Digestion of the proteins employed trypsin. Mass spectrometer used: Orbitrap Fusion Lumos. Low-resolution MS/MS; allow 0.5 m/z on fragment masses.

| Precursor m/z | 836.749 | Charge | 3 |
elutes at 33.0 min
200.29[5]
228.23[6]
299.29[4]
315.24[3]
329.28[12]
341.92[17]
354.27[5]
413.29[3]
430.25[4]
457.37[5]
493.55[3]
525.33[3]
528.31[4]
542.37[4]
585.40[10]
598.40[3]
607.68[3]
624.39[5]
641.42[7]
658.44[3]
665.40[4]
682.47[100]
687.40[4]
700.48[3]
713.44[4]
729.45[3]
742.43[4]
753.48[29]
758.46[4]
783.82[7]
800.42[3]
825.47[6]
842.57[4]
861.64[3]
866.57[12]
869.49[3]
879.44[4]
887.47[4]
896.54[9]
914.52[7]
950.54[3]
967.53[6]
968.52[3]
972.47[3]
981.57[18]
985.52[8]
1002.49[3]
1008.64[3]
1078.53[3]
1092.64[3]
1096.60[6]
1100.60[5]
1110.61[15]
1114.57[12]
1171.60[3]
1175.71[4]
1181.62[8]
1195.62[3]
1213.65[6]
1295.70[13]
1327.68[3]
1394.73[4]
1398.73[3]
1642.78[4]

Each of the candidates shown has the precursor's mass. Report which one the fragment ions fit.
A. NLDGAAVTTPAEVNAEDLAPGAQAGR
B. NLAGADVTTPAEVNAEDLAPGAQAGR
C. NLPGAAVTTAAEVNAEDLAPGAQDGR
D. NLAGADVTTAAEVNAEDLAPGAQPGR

The answer is D, NLAGADVTTAAEVNAEDLAPGAQPGR.

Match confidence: very high, 99%
Peaks accounted for: 200.29 a2, 228.23 b2, 299.29 b3, 329.28 y3, 341.92 y7^2+, 457.37 y4, 525.33 b6-NH3, 528.31 y5, 542.37 b6, 585.40 y6, 598.40 b13-H2O^2+, 624.39 b7-NH3, 641.42 b7, 665.40 y7-NH3, 682.47 y7, 742.43 b8, 753.48 y8, 825.47 b9-H2O, 866.57 y9, 869.49 b18-H2O^2+, 896.54 b10-H2O, 914.52 b10, 967.53 b11-H2O, 981.57 y10, 985.52 b11, 1092.64 y11-H2O, 1110.61 y11, 1114.57 b12, 1181.62 y12, 1195.62 b13-H2O, 1213.65 b13, 1295.70 y13, 1327.68 b14, 1394.73 y14, 1398.73 b15, 1642.78 b17